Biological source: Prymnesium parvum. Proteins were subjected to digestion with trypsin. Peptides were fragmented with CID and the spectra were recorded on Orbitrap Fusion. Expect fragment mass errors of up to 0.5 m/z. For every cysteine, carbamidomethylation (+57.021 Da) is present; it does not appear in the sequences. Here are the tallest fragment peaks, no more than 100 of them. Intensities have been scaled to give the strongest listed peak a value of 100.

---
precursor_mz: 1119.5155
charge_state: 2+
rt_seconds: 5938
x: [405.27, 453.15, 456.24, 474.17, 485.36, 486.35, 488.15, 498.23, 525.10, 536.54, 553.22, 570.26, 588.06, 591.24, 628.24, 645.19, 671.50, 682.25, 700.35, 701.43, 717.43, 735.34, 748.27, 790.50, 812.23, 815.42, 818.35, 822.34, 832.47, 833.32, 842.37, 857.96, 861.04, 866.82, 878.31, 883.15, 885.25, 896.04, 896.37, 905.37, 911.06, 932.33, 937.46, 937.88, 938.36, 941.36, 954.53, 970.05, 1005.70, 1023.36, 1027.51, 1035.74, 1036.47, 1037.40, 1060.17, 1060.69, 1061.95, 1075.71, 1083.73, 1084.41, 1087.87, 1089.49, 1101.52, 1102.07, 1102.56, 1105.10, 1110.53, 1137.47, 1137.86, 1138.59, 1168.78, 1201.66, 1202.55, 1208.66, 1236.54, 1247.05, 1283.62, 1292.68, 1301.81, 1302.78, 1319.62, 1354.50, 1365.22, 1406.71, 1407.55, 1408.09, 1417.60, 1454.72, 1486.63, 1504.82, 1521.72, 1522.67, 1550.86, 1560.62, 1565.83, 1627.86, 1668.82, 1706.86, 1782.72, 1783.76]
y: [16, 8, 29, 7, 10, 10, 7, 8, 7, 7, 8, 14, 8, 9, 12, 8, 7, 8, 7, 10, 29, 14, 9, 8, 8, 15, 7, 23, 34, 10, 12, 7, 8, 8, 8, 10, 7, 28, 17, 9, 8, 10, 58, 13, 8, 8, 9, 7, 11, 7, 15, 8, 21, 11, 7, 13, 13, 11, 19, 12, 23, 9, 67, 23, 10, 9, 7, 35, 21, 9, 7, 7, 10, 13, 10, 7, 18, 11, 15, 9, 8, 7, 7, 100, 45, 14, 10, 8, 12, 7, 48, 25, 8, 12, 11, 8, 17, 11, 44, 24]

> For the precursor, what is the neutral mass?
First m/z − 1.00728, then × 2: 2237.016 Da.

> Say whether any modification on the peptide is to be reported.
No, nothing to report.

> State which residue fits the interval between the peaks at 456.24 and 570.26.
With a residue mass of 114.04, asparagine (N) matches the gap of 114.02.

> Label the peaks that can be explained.
405.27 y3, 456.24 b5, 553.22 b6-NH3, 570.26 b6, 700.35 b7-NH3, 717.43 b7, 735.34 y6, 815.42 b8-NH3, 822.34 y7, 832.47 b8, 833.32 b8 isotope, 937.46 y8, 941.36 y17++, 1036.47 y9, 1037.40 y9 isotope, 1101.52 b11, 1110.53 precursor-H2O++, 1137.47 y10, 1202.55 b12, 1208.66 y11, 1283.62 b13-H2O, 1301.81 b13, 1302.78 b13 isotope, 1406.71 y13, 1407.55 y13 isotope, 1486.63 b15-NH3, 1504.82 y14-NH3, 1521.72 y14, 1522.67 y14 isotope, 1560.62 b16, 1668.82 y15, 1782.72 y16, 1783.76 y16 isotope

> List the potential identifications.
#1 DGLAVNFDPTATVDSGCITER, probability 99%

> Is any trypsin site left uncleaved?
It has none.

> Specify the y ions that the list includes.
y3, y6, y7, y8, y9, y10, y11, y13, y14, y15, y16 and y17.

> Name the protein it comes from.
Uncharacterized protein (AB1Y20_020110, A0AB34JU89), residues 395 to 415.

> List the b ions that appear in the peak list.
b5, b6, b7, b8, b11, b12, b13 and b16.